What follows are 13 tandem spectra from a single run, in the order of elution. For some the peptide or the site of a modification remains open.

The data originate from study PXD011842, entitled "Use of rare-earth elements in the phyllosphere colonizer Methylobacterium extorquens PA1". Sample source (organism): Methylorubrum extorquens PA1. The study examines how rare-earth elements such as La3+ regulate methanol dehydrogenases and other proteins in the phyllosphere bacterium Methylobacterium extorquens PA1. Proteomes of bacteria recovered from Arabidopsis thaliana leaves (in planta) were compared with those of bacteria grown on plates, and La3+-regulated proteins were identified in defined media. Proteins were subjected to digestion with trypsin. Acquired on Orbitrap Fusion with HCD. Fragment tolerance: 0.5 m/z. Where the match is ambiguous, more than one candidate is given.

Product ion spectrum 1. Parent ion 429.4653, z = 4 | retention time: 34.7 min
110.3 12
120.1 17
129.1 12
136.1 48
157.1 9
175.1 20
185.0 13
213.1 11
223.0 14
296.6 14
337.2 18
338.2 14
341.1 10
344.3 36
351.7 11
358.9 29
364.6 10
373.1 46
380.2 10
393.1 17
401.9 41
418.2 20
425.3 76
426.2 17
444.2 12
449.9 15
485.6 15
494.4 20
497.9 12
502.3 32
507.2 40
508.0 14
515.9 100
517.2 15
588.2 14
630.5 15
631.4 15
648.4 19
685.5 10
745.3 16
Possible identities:
1. (carb)-RHLGTHGLDPYSYR, probability 0.85
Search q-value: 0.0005
Source protein: MucR family transcriptional regulator (BK022_02285, A0A1S1PA01)
Residues: 93-106
Peaks accounted for: imm. Y 136.1; y1-H2O 157.1; y1 175.1; y3^2 213.1; b2 337.2; y2 338.2; b9^3 344.3; b6^2 373.1; b7^2 401.9; b4 507.2; b4 iso1 508.0; b9^2 515.9; y4 588.2; b6 745.3

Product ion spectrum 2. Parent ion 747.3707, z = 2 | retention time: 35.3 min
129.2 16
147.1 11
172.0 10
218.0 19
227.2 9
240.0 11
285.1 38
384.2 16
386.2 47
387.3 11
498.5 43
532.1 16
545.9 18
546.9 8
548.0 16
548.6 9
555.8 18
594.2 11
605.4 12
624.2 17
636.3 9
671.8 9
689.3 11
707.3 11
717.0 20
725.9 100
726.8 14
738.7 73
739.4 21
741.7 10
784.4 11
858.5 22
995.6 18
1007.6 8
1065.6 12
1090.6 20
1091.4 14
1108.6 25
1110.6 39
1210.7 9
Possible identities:
1. (carb)-GALVDHAENGTPAAK, probability 0.80
Peaks accounted for: y1-H2O 129.2; y1 147.1; b2 172.0; y2 218.0; b3 285.1; b4 384.2; y4 386.2; y4 iso1 387.3; y10^2 498.5; y11^2 555.8; y12^2 605.4; b6 636.3; b7-H2O 689.3; b7 707.3; precursor-H2O^2 738.7; y9 858.5; y10 995.6; b10 1007.6; b11-H2O 1090.6; b11-H2O iso1 1091.4; b11 1108.6; y11 1110.6

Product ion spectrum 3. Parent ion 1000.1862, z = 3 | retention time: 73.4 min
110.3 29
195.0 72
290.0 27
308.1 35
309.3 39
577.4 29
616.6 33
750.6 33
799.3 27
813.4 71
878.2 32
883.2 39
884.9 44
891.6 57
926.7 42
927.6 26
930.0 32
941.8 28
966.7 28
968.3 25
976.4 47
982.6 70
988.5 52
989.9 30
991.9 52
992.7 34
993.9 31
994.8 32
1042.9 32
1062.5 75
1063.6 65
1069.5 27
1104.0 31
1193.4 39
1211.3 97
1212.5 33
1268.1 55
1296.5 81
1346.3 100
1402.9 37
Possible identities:
1. GHLVGINTAIYSQSGGSHGIGFAIPASMVR selected as M+1, probability 0.85
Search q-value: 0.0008
Peaks accounted for: imm. H 110.3; b2 195.0; b3-H2O 290.0; b3 308.1; b6 577.4; y15^2 750.6; y19^2 930.0; b29^3 941.8; b20-H2O^2 966.7; b10 976.4; y22^2 or b23-H2O^2 1104.0; y24^2 1211.3; y25^2 1268.1; y26^2 1296.5

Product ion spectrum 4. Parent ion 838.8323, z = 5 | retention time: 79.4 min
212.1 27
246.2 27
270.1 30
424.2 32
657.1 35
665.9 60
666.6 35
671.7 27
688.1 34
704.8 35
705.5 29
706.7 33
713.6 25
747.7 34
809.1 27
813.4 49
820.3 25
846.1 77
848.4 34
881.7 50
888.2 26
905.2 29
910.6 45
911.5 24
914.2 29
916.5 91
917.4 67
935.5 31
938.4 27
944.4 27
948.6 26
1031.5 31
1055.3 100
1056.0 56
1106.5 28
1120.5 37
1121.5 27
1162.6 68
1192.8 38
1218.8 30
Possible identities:
1. SNDERFVSPLQGIPNVILTPHIGGSTEEAQDRIGSEVAR selected as M+1, probability 0.80
2. SNDERFVSPLQGIPNVILTPHIGGSTEEAQ(deam)DRIGSEVAR, probability 0.05
A deamidated peptide is hard to tell from a heavier isotope of the unmodified one.
Peaks accounted for (first sequence): y2 246.2; b12^2 or y12^2 665.9; y19^3 671.7; b13-H2O^2 or y7-H2O 713.6; a7 820.3; y24^3 846.1; b7 848.4; y17^2 881.7; y26^3 916.5; b8 935.5; y18^2 938.4; y20^2 1055.3; y22^2 1162.6; y23^2 1218.8

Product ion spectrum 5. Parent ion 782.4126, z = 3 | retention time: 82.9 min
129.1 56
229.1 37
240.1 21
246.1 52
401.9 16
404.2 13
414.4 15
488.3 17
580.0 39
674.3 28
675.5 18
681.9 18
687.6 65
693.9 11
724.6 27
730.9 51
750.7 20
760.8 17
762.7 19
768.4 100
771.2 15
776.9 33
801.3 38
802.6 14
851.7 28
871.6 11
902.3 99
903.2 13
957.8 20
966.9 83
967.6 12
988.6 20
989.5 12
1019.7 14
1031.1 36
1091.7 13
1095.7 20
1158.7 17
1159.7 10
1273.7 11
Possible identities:
1. (carb)-IEKETTTIIDGLGEKADIEAR, probability 0.70
2. IEK(carb)ETTTIIDGLGEKADIEAR, probability 0.15
Too few site-determining ions to place the modification firmly.
Peaks accounted for (first sequence): a1 129.1; y2-NH3 229.1; y2 246.1; y7^2 401.9; y4 488.3; y11^2 580.0; y6 674.3; y19^3 687.6; y13^2 693.9; b20^3 or y20-H2O^3 724.6; y20^3 730.9; y14^2 750.7; y15^2 801.3; y7 802.6; y16^2 851.7; y17^2 902.3; y18^2 966.9; y9 988.6; y9 iso1 989.5; y11 1158.7; y11 iso1 1159.7; y12 1273.7

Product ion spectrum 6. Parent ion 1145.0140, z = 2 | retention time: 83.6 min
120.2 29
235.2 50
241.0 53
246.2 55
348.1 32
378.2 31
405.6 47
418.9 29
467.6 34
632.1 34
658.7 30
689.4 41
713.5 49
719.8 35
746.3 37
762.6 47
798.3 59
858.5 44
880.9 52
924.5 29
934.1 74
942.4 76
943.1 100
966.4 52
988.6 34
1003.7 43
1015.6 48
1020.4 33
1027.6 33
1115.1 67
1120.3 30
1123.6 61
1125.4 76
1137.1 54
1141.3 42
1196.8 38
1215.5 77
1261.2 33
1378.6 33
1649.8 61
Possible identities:
1. (carb)-TNFPHSANSQFFIC(cam)FSDAR, probability 0.35
Peaks accounted for: imm. F 120.2; b2-H2O 241.0; y2 246.2; a3 378.2; y11^2 689.4; y12^2 746.3; b7 798.3; y16^2 942.4; y8 1015.6; y14 1649.8

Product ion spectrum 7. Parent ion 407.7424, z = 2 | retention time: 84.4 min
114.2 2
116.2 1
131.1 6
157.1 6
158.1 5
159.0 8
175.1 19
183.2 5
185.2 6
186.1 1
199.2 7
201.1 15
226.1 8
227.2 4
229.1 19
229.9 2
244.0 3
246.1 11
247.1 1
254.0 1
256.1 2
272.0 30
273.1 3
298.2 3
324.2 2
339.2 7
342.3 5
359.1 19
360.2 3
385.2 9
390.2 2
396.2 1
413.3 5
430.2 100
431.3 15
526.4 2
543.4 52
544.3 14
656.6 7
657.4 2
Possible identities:
1. (carb)-DLLALAR, probability 0.85
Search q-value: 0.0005
Source protein: Adenosine kinase (BK022_13395, A0A1S1P509)
Residues: 326-332
Peaks accounted for: a1 131.1; y1-H2O 157.1; b1 159.0; y1 175.1; y2-NH3 229.1; a2 244.0; y2 246.1; b2 272.0; y3-NH3 342.3; y3 359.1; y3 iso1 360.2; b3 385.2; y4-NH3 413.3; y4 430.2; y4 iso1 431.3; y5 543.4; y5 iso1 544.3; y6 656.6; y6 iso1 657.4

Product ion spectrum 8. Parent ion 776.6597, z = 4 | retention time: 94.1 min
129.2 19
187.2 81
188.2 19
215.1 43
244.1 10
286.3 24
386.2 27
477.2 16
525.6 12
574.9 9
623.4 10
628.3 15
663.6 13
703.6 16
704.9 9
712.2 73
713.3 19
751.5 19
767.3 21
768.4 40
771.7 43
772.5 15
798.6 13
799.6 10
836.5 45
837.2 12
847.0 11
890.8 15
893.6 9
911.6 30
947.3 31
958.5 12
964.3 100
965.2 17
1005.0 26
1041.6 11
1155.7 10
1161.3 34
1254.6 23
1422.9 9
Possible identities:
1. TLAAQLWALKN(deam)GGLDQPGLDEIAHLASSGR, probability 0.55
2. TLAAQLWALKNGGLDQ(deam)PGLDEIAHLASSGR, probability 0.05
Too few site-determining ions to place the modification firmly.
Peaks accounted for (first sequence): a2 187.2; b2 215.1; b3 286.3; y5 477.2; b13^2 or y13^2 663.6; y14^2 712.2; b15-H2O^2 or y23-H2O^3 768.4; y8 798.6; y24^3 836.5; y9-H2O 893.6; y9 911.6; y19^2 947.3; y28^3 964.3; y11 1155.7; y14 1422.9

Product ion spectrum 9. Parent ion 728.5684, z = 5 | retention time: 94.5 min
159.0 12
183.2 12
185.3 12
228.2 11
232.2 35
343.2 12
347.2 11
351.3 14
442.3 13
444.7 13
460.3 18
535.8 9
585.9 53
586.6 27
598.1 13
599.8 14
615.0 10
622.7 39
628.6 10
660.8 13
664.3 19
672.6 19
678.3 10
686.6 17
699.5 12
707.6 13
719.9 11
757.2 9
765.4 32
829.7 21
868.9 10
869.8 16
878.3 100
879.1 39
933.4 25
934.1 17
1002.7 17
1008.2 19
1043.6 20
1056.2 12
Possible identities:
1. LNDAGVWHYWQIAAMQPEDVAKLDADLKLN(deam)GR, probability 0.98
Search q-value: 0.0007
Source protein: Small ribosomal subunit protein uS2 (rpsB, A9W4G3)
Residues: 305-336
Peaks accounted for: imm. W 159.0; b2 228.2; y2 232.2; b3 343.2; y3 347.2; y6^2 351.3; y4-H2O 442.3; y4 460.3; y16^3 585.9; y11^2 or y17-H2O^3 622.7; y17^3 628.6; y13^2 707.6; y21^3 757.2; y14^2 765.4; y15^2 829.7; y16^2 878.3; y9 1002.7; b18^2 1056.2

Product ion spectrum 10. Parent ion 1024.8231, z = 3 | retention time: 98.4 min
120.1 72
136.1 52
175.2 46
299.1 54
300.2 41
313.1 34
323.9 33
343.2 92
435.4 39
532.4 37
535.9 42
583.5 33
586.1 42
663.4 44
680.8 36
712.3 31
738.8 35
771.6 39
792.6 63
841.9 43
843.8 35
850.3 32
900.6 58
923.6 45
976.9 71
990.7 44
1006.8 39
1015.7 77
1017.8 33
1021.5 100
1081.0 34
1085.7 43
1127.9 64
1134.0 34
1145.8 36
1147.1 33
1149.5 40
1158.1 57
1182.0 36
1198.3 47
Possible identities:
1. WLQTTYGC(cam)EVVTFTADLGQGEELEPAR selected as M+2, probability 0.90
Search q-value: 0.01
Source protein: Argininosuccinate synthase (argG, A0A1S1P3R3)
Residues: 29-55
Peaks accounted for: imm. F 120.1; imm. Y 136.1; y1 175.2; y3 343.2; b14^2 or y7 843.8; b7 850.3; y8 900.6; y10 1085.7

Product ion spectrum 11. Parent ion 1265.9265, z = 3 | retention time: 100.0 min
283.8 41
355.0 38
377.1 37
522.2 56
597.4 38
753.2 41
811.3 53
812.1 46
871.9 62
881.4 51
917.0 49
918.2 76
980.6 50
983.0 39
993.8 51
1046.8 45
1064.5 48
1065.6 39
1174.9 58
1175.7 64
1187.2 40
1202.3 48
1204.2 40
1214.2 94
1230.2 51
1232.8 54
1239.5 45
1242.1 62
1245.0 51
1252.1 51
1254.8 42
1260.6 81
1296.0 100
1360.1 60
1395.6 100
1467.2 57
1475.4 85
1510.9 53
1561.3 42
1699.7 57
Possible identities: none found

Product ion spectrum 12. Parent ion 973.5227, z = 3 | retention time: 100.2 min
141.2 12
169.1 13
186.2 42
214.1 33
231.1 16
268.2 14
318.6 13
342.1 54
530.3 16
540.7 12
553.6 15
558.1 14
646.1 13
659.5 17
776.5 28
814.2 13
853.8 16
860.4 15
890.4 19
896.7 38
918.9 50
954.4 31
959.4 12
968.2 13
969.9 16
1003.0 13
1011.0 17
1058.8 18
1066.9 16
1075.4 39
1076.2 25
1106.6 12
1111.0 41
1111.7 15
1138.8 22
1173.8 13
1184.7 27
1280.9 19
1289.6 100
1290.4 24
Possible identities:
1. NVQPLFAELAGGGLAVAHN(deam)GNLTNALSIR, probability 0.80
Peaks accounted for: a2 186.2; b2 214.1; b3 342.1; y15^2 776.5; y18^2 890.4; y19^2 918.9; y20^2 954.4; b20^2 959.4; y21^2 1011.0; y10 1058.8; y22^2 1075.4; y23^2 1111.0; y11 1173.8; y26^2 1289.6

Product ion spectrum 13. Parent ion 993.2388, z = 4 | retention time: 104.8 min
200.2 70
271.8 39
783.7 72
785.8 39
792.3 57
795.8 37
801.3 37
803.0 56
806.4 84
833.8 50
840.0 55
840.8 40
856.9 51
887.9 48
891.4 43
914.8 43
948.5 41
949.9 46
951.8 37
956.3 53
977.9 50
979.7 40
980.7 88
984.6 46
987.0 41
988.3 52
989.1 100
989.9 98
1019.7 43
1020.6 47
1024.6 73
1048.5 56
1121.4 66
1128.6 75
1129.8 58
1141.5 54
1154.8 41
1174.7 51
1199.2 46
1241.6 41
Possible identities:
1. NIVSGVAHVAASFNNTMITITDAQGNTISWSSAGAMGFK selected as M+1, probability 0.40
Peaks accounted for: a2 200.2; b10 948.5; b11 1019.7; y11 or y22^2 1128.6; y12 1241.6